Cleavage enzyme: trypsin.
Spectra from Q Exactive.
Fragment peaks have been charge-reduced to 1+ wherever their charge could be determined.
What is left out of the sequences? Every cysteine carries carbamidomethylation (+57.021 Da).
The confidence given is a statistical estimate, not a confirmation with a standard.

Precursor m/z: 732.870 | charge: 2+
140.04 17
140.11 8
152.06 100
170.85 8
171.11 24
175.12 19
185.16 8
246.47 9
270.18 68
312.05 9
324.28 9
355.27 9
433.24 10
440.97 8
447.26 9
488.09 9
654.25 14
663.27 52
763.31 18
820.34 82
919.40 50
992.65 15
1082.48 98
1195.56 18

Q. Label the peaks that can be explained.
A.
* 175.12 = y1
* 763.31 = y6
* 820.34 = y7
* 919.40 = y8
* 1082.48 = y9
* 1195.56 = y10
* 171.11 = b2
* 270.18 = b3
* 433.24 = IYVG internal
* 447.26 = AVIY internal

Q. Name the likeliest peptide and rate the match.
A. VAVIYVGESQEDR, 99%

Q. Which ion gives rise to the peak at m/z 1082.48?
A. Peak at m/z 1082.48, assigned y9: the last 9 residues (YVGESQEDR), charge 1+.

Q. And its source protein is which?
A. Rap-GAP domain-containing protein (hgap-1, V6CLC2), residues 1095 to 1107.

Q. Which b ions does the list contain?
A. b2 and b3.